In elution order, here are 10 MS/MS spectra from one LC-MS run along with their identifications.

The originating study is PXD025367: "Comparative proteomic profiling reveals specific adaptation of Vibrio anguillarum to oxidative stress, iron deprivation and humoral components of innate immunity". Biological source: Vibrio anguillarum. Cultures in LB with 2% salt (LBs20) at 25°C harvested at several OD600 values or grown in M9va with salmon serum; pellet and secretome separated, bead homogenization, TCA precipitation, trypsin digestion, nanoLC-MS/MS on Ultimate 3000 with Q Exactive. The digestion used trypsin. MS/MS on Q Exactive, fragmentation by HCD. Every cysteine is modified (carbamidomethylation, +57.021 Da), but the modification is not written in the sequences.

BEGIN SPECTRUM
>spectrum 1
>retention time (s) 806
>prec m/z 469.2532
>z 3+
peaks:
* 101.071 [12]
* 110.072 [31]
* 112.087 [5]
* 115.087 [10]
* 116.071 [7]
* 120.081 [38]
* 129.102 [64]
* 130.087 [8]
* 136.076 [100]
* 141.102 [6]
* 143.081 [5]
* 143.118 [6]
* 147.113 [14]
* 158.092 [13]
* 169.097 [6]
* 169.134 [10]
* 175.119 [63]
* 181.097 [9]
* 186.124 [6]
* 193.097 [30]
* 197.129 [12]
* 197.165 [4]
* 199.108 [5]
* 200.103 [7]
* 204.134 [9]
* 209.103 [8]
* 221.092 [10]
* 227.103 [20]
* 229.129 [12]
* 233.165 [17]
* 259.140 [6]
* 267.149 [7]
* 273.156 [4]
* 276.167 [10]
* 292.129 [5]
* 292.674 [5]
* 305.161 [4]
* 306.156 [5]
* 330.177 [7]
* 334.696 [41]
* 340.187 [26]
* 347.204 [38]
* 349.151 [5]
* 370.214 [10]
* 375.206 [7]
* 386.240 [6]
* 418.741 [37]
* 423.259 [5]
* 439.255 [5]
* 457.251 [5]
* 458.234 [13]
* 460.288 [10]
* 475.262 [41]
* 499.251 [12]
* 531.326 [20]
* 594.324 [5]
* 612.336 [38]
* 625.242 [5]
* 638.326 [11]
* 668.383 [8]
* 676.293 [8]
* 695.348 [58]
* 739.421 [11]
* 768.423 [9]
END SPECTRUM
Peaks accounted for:
  101.071 immonium Q
  112.087 immonium R-NH3
  136.076 immonium Y
  158.092 y(1)-NH3
  175.119 y(1)
  186.124 GK internal
  193.097 GY-CO internal
  199.108 PE-CO internal
  200.103 QA internal
  221.092 GY internal
  227.103 PE internal
  229.129 y(4)-H2O^2
  259.140 y(2)-NH3
  273.156 b(3)
  276.167 y(2)
  292.129 YQ internal
  330.177 y(3)-NH3
  340.187 PEL internal
  347.204 y(3)
  349.151 GYQ internal
  439.255 PELV internal
  457.251 y(4)-H2O
  458.234 y(4)-NH3
  475.262 y(4)
  499.251 b(5)
  594.324 b(6)-H2O
  612.336 b(6)
  638.326 y(5)
  695.348 y(6)
  768.423 b(8)
Match: SGKPELVGYQATR
Estimated probability: 0.99
Precursor error: +1.2 ppm; Measured neutral mass: 1404.738 Da

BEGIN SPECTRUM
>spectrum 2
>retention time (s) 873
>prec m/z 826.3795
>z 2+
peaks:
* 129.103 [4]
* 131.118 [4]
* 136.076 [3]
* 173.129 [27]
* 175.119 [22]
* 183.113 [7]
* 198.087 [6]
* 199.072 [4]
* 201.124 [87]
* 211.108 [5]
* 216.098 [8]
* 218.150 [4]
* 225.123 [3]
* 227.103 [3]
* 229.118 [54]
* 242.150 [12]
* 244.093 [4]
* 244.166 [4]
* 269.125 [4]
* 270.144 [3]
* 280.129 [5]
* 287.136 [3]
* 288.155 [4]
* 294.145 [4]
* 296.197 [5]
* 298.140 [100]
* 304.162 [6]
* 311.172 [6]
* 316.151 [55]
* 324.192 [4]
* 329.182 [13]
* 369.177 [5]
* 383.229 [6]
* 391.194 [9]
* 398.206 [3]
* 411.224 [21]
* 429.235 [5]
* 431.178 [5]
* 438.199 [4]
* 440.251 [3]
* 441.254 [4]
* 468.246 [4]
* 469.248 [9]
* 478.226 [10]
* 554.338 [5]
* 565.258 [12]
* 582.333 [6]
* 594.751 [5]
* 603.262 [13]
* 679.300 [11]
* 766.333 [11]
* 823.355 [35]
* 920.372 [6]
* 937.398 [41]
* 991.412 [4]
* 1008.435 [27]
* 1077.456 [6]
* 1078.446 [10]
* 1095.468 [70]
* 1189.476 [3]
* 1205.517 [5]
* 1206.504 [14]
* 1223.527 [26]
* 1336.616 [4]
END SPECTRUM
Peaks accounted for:
  175.119 y(1)
  198.087 QS-H2O internal
  201.124 a(2)
  211.108 b(2)-H2O
  216.098 QS internal
  229.118 b(2)
  242.150 LQ internal
  287.136 y(2)-NH3
  288.155 a(3)
  298.140 b(3)-H2O
  304.162 y(2)
  311.172 SLQ-H2O internal
  316.151 b(3)
  329.182 SLQ internal
  391.194 y(3)
  411.224 b(4)-H2O
  429.235 b(4)
  478.226 y(4)
  565.258 y(5)
  603.262 y(12)-H2O^2
  679.300 y(6)
  766.333 y(7)
  823.355 y(8)
  920.372 y(9)-NH3
  937.398 y(9)
  991.412 y(10)-NH3
  1008.435 y(10)
  1077.456 y(11)-H2O
  1078.446 y(11)-NH3
  1095.468 y(11)
  1205.517 y(12)-H2O
  1206.504 y(12)-NH3
  1223.527 y(12)
  1336.616 y(13)
Match: DLSLQSANGSNSSSER
Estimated probability: 0.99
Precursor error: -0.0 ppm; Measured neutral mass: 1650.744 Da

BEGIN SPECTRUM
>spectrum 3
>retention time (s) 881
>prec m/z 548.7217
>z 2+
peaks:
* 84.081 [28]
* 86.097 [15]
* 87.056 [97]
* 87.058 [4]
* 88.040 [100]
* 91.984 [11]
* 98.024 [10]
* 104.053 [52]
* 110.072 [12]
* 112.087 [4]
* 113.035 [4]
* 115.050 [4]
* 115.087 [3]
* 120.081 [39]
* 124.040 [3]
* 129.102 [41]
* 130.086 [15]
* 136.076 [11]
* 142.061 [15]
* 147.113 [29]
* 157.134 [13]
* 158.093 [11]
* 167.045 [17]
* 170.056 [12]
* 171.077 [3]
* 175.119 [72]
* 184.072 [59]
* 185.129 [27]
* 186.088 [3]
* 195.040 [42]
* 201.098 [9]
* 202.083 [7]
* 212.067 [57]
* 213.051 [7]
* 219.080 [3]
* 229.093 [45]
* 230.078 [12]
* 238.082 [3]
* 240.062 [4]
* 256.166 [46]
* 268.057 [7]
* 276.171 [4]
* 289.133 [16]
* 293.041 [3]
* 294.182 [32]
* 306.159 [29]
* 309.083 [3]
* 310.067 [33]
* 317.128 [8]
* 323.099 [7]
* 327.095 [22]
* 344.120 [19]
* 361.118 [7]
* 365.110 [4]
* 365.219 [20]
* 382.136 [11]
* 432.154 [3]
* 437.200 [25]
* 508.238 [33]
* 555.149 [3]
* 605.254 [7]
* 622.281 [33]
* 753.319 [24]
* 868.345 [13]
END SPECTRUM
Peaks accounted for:
  87.056 a(1)
  88.040 immonium D
  104.053 immonium M
  112.087 immonium R-NH3
  158.093 y(1)-NH3
  175.119 y(1)
  186.088 NA internal
  201.098 a(2)
  202.083 ND-CO internal
  212.067 b(2)-NH3
  229.093 b(2)
  230.078 ND internal
  289.133 y(2)-NH3
  306.159 y(2)
  317.128 MNA internal
  327.095 b(3)-NH3
  344.120 b(3)
  361.118 NDM internal
  432.154 DMNA internal
  437.200 y(3)
  508.238 y(4)
  605.254 y(5)-NH3
  622.281 y(5)
  753.319 y(6)
  868.345 y(7)
Match: NNDMNAMMR
Estimated probability: 0.99
Precursor error: +2.6 ppm; Measured neutral mass: 1095.429 Da

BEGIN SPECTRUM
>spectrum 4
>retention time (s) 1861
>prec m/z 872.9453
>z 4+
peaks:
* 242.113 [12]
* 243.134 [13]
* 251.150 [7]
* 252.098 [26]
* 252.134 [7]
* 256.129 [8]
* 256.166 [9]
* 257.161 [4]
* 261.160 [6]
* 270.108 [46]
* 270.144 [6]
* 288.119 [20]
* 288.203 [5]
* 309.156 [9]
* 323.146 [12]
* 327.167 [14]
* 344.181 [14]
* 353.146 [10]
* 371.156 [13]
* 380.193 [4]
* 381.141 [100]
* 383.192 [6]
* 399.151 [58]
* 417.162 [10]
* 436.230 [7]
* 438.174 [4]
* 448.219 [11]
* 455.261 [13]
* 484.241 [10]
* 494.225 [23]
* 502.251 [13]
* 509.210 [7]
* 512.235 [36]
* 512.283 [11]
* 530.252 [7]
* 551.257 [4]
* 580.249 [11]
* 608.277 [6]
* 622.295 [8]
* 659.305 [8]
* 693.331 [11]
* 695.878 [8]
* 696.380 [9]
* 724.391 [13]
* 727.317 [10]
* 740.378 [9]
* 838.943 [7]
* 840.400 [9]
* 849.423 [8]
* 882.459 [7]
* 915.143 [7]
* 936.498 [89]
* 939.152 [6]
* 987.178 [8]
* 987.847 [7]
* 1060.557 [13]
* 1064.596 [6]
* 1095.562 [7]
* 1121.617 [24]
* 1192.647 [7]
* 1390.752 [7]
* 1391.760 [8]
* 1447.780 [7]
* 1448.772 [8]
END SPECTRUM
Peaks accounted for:
  243.134 EL internal
  251.150 HI internal
  252.134 PTA-H2O internal
  256.129 GPT internal
  256.166 GVV internal
  257.161 AGK internal
  261.160 LF internal
  270.108 b(3)-H2O
  270.144 PTA internal
  288.119 b(3)
  288.203 y(2)
  323.146 GQH internal
  327.167 TAGP internal
  344.181 TEL internal
  399.151 b(4)-H2O
  417.162 b(4)
  436.230 GQHI internal
  438.174 DGQH internal
  455.261 PTAGK internal
  502.251 a(5)
  512.235 b(5)-H2O
  530.252 b(5)
  659.305 b(6)-H2O
  695.878 y(13)^2
  696.380 y(13)^2 isotope
  724.391 y(14)^2
  740.378 y(6)
  838.943 y(17)^2
  882.459 y(18)^2
  936.498 y(8)
  987.178 y(30)^3
  1060.557 y(22)^2
  1064.596 y(9)
  1121.617 y(10)
  1192.647 y(11)
  1390.752 y(13)
  1391.760 y(13) isotope
  1447.780 y(14)
  1448.772 y(14) isotope
Match: EGTELFAADGQHIGVVTSGTAGPTAGKPVSMAYIR
Estimated probability: 0.90
Precursor error: +3.3 ppm; Measured neutral mass: 3487.752 Da

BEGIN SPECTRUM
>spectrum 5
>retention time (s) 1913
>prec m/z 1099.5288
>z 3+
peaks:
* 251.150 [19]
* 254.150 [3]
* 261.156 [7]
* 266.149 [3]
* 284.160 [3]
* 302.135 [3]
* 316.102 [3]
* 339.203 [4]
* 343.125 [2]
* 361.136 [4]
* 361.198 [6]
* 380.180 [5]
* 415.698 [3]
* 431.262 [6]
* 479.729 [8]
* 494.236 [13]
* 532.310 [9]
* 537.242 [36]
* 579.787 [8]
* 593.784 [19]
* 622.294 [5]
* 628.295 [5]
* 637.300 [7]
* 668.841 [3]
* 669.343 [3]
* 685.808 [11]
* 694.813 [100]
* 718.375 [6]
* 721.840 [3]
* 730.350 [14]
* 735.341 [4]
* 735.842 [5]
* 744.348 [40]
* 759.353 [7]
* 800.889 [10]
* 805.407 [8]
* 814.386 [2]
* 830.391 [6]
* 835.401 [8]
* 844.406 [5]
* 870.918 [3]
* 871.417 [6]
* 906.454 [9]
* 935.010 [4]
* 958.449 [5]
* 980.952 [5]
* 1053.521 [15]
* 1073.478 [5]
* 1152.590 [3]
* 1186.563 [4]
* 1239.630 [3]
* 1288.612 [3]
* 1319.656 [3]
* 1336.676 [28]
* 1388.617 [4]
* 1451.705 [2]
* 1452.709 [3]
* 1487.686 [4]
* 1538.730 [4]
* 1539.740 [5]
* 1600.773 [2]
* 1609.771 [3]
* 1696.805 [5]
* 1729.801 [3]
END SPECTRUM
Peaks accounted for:
  251.150 b(2)
  261.156 y(2)
  266.149 PSV-H2O internal
  284.160 PSV internal
  302.135 SDV internal
  361.136 SASD internal
  361.198 b(3)-H2O
  380.180 b(6)^2
  415.698 b(7)^2
  431.262 y(4)
  479.729 b(8)^2
  494.236 b(4)
  532.310 y(5)
  537.242 b(9)^2
  593.784 b(10)^2
  622.294 b(5)
  628.295 b(11)-H2O^2
  637.300 b(11)^2
  668.841 y(13)^2
  669.343 y(13)^2 isotope
  685.808 b(12)-H2O^2
  694.813 b(12)^2
  718.375 y(7)
  735.341 b(13)-H2O^2
  735.842 b(13)-NH3^2
  744.348 b(13)^2
  759.353 b(6)
  800.889 b(14)^2
  805.407 y(8)
  830.391 b(7)
  835.401 b(15)-H2O^2
  844.406 b(15)^2
  870.918 b(16)-H2O^2
  871.417 b(16)-NH3^2
  906.454 y(9)
  958.449 b(8)
  980.952 b(18)^2
  1053.521 y(10)
  1073.478 b(9)
  1152.590 y(11)
  1186.563 b(10)
  1239.630 y(12)
  1319.656 y(13)-NH3
  1336.676 y(13)
  1388.617 b(12)
  1451.705 y(14)
  1452.709 y(14) isotope
  1487.686 b(13)
  1538.730 y(15)
  1539.740 y(15) isotope
  1600.773 b(14)
  1609.771 y(16)
  1696.805 y(17)
Match: HIQDQHAQDISDVISASDPSVFTSGETGLNK
Estimated probability: 0.99
Precursor error: +1.6 ppm; Measured neutral mass: 3295.565 Da

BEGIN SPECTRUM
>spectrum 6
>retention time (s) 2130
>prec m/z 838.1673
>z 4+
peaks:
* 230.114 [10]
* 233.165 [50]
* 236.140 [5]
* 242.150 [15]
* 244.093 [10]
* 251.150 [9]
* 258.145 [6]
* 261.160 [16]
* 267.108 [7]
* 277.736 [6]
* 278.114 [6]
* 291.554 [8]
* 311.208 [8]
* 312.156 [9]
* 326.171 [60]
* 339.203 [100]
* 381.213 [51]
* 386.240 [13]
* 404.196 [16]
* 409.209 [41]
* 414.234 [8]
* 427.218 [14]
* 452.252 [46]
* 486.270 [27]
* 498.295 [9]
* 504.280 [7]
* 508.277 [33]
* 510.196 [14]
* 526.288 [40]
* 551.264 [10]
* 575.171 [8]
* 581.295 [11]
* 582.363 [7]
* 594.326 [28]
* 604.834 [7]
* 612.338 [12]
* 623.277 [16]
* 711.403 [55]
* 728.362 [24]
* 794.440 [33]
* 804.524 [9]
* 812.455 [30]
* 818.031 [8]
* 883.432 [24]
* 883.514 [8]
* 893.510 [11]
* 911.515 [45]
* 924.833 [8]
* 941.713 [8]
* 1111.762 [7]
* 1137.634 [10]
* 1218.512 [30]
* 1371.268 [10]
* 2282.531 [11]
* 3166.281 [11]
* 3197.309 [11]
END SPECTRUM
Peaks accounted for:
  242.150 b(5)^2
  258.145 b(3)
  326.171 PVE internal
  339.203 PQI internal
  381.213 y(3)
  386.240 b(4)
  427.218 PVET internal
  452.252 y(4)
  486.270 PQIF internal
  510.196 DQEH internal
  526.288 PVETV internal
  581.295 y(5)
  582.363 b(6)
  711.403 b(7)
  728.362 y(6)
  794.440 b(8)-H2O
  812.455 b(8)
  893.510 b(9)-H2O
  911.515 b(9)
  1218.512 y(11)
Match: TVGKPVETVPQIFIDQEHIGGCTDFEAYAK
Estimated probability: 0.90
Precursor error: +1.9 ppm; Measured neutral mass: 3348.640 Da

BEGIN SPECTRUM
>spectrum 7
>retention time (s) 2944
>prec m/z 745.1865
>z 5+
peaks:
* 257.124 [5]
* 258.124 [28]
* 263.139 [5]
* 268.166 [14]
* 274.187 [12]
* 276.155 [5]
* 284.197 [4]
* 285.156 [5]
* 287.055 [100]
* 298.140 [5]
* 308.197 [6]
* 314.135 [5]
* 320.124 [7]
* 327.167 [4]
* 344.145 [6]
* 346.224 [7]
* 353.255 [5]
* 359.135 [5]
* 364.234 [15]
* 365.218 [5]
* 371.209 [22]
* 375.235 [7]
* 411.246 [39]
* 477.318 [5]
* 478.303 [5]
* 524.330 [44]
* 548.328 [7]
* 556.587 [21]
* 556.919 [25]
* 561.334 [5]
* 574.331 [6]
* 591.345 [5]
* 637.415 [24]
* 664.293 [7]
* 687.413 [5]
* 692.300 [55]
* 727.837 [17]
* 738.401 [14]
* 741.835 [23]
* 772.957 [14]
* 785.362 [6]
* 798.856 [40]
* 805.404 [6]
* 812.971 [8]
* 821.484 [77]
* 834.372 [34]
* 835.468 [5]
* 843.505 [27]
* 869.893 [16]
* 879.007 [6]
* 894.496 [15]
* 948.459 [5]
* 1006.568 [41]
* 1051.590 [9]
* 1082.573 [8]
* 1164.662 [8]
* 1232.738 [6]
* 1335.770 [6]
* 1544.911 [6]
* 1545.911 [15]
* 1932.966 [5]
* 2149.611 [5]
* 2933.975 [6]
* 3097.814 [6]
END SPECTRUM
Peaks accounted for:
  257.124 NAA internal
  268.166 PLG internal
  274.187 y(2)
  284.197 LGL internal
  285.156 VNA internal
  308.197 PPL internal
  346.224 b(3)-H2O
  364.234 b(3)
  365.218 PPLG internal
  411.246 y(3)
  477.318 b(4)
  478.303 PPLGL internal
  524.330 y(4)
  556.587 b(15)^3
  556.919 b(15)^3 isotope
  637.415 y(5)
  692.300 b(12)^2
  741.835 b(13)^2
  772.957 y(13)^2
  798.856 b(14)^2
  812.971 y(14)-NH3^2
  821.484 y(14)^2
  834.372 b(15)^2
  869.893 b(16)^2
  1164.662 y(9)
  1544.911 y(13)
Match: HIIICGHYDCGGVNAAIDNPPLGLINNWLLHVR
Estimated probability: 0.90
Precursor error: +5.1 ppm; Measured neutral mass: 3720.896 Da

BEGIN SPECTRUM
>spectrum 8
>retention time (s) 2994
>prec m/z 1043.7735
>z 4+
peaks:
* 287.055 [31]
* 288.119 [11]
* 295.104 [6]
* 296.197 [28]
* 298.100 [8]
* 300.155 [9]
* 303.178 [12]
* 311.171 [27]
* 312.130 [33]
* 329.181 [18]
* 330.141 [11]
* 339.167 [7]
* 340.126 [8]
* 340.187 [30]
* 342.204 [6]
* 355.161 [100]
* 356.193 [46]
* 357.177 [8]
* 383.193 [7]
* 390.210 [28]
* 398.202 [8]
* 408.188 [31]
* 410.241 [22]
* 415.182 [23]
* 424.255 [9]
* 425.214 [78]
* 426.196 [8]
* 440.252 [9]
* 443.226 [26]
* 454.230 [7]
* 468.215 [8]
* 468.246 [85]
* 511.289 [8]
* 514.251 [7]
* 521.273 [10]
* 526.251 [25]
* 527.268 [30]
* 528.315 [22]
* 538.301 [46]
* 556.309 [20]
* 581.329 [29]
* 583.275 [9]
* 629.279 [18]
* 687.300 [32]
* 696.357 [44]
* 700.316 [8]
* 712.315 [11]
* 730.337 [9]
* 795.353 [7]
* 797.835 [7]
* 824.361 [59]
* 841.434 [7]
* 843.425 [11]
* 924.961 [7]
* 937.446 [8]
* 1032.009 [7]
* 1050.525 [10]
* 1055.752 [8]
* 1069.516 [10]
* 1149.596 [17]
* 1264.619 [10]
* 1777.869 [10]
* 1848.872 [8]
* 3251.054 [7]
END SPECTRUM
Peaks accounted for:
  288.119 GET internal
  300.155 ELG internal
  303.178 y(2)
  311.171 QSI-H2O internal
  312.130 NQS-H2O internal
  329.181 QSI internal
  330.141 NQS internal
  339.167 b(3)-NH3
  340.187 PEL internal
  342.204 LID internal
  355.161 PQE internal
  356.193 b(3)
  357.177 LGEG internal
  390.210 y(3)
  415.182 PSTE internal
  425.214 b(4)-H2O
  426.196 b(4)-NH3
  443.226 b(4)
  468.246 IPQE internal
  514.251 PSTEV internal
  526.251 PELGE internal
  527.268 y(4)
  528.315 a(5)
  538.301 b(5)-H2O
  556.309 b(5)
  581.329 PQELI internal
  583.275 PELGEG internal
  629.279 PSTEVD internal
  687.300 y(5)
  696.357 PQELID internal
  824.361 y(6)
  924.961 y(16)^2
  937.446 y(7)
  1050.525 y(8)
  1149.596 y(9)
  1264.619 y(10)
  1777.869 y(15)
Match: LNQSIPQELIDFPELGEGETIAPSTEVDVLIHCHSQR
Estimated probability: 0.90
Precursor error: +2.8 ppm; Measured neutral mass: 4171.065 Da

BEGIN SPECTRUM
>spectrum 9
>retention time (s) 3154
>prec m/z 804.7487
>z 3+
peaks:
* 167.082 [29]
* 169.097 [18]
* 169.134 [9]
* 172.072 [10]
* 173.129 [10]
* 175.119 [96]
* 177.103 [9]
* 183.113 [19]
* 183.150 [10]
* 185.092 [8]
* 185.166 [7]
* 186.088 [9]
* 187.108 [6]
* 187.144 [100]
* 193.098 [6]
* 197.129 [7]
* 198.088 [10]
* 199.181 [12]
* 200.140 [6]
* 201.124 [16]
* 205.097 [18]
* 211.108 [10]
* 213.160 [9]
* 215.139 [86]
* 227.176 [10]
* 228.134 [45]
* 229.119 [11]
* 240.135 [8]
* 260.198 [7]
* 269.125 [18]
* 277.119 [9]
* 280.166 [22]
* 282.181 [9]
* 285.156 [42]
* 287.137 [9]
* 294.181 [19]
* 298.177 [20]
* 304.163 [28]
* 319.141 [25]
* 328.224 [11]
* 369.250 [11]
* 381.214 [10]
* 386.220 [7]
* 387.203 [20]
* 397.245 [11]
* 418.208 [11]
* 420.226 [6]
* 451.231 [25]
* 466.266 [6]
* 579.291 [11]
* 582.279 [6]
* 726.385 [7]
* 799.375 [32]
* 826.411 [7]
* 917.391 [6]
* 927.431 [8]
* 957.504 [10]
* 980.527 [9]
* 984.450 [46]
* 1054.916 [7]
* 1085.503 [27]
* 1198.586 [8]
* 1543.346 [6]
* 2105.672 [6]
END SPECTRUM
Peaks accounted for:
  175.119 y(1)
  200.140 a(2)
  211.108 b(2)-NH3
  228.134 b(2)
  280.166 PSL-H2O internal
  285.156 b(3)
  287.137 y(2)-NH3
  298.177 PSL internal
  304.163 y(2)
  319.141 NGF internal
  397.245 PSLV internal
  418.208 NGFV internal
  451.231 y(3)
  579.291 y(4)
  799.375 y(6)
  826.411 b(8)-H2O
  927.431 y(7)
  957.504 b(9)
  984.450 y(8)
  1085.503 y(9)
  1198.586 y(10)
Match: INGFVEPSLVSALTGQGYQFER
Estimated probability: 0.99
Precursor error: +5.0 ppm; Measured neutral mass: 2411.224 Da

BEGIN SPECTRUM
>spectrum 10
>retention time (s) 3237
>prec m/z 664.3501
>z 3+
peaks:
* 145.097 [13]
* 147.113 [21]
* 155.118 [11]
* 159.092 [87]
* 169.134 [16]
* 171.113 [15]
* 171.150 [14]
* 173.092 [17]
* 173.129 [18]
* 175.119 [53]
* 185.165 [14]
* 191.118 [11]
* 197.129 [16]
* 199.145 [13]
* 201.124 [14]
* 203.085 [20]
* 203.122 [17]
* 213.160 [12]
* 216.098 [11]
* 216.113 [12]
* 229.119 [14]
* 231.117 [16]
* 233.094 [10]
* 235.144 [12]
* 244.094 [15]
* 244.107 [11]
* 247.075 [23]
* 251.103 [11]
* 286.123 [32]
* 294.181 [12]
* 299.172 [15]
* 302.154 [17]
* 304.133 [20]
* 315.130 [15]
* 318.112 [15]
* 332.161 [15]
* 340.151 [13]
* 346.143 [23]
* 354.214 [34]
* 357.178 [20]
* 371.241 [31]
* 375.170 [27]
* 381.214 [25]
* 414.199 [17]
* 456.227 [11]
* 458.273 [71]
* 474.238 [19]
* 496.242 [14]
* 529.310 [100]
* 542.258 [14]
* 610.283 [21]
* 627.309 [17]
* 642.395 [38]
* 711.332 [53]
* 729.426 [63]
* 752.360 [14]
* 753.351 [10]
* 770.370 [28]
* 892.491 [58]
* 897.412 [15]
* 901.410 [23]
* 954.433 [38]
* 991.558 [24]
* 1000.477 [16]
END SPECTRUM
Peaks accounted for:
  169.134 PV-CO internal
  171.113 LG internal
  171.150 VV-CO internal
  173.129 SL-CO internal
  175.119 y(1)
  197.129 PV internal
  199.145 VV internal
  201.124 SL internal
  203.122 MV-CO internal
  216.098 a(2)
  229.119 DL internal
  231.117 MV internal
  233.094 YS-H2O internal
  244.094 b(2)
  247.075 DM internal
  251.103 YS internal
  299.172 LGQ internal
  340.151 b(3)-NH3
  346.143 DMV internal
  354.214 y(3)-NH3
  357.178 b(3)
  371.241 y(3)
  414.199 b(4)
  458.273 y(4)
  529.310 y(5)
  542.258 b(5)
  642.395 y(6)
  729.426 y(7)
  752.360 b(7)-H2O
  770.370 b(7)
  892.491 y(8)
  901.410 b(8)
  991.558 y(9)
  1000.477 b(9)
Match: QDLGQIDMVVYSLASPVR
Estimated probability: 0.99
Precursor error: +4.6 ppm; Measured neutral mass: 1990.028 Da
Apparently also in the isolation window: ATMAVVMDAFGWTNDSFK [z=3] - y(1) 147.113, b(2) 173.092, y(2) 294.181, b(3) 304.133, b(4) 375.170, y(3) 381.214, b(5) 474.238, y(4) 496.242, y(5) 610.283, y(6) 711.332, y(7) 897.412, y(8) 954.433